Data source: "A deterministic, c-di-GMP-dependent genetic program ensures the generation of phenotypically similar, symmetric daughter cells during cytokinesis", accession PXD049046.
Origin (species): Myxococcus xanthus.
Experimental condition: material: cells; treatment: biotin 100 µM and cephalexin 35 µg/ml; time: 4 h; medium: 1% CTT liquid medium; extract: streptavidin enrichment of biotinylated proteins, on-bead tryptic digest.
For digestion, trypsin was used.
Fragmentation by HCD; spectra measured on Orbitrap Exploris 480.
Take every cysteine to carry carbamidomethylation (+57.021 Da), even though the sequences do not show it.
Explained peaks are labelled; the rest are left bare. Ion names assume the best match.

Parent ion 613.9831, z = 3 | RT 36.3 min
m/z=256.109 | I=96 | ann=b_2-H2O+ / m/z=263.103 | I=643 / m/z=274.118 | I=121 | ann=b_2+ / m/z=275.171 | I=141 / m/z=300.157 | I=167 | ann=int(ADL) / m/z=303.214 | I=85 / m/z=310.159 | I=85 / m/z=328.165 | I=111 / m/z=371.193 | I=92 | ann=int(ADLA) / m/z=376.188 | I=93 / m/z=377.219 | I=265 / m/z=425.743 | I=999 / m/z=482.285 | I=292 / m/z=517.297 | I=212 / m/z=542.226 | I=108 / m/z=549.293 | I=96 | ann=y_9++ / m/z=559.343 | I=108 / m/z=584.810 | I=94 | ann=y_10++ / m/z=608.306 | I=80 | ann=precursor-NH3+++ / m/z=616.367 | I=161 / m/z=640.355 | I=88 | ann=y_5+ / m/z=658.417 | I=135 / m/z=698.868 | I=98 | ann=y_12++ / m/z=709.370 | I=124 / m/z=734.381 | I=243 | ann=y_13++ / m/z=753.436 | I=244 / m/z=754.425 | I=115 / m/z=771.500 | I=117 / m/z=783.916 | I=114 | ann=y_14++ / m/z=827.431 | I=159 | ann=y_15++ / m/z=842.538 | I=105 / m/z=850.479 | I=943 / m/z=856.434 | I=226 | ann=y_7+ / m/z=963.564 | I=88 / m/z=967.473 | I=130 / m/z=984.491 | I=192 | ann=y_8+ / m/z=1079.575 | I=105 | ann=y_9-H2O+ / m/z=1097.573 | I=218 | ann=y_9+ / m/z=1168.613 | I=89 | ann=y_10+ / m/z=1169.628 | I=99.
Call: WSVADLALQTDHWLGK
Match confidence: 99%
Molecular formula: C85H126N22O24
Monoisotopic mass: 1838.9315 Da
Precursor error: -2.2 ppm
Species: Myxococcus xanthus
Residues whose order the peaks leave open: D5-L6, T10-D11, H12-K16